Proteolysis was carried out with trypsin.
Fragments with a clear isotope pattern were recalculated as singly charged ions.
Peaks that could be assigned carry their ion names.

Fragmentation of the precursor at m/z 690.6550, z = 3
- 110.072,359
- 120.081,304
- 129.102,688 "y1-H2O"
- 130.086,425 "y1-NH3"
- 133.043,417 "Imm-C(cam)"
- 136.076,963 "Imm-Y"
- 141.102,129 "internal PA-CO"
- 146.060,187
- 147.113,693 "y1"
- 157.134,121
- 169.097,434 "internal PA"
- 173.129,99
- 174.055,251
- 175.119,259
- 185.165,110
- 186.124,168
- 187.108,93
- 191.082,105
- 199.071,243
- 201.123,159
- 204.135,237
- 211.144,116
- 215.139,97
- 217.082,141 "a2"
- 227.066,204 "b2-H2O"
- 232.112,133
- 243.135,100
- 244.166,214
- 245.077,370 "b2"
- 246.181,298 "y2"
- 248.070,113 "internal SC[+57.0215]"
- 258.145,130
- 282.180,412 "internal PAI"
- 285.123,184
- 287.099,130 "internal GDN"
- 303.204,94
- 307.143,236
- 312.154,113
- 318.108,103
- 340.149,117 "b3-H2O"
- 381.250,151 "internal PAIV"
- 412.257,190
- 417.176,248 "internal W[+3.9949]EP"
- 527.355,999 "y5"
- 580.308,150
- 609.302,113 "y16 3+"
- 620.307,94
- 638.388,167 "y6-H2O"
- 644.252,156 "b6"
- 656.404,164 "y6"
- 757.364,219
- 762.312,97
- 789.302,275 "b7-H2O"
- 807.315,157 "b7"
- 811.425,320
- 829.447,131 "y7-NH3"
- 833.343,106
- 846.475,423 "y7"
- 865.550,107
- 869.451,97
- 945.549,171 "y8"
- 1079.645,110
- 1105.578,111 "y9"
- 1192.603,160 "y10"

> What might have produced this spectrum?
EDIGDNYASC[+57.0215]VW[+3.9949]EPAIVK (prob. 90%)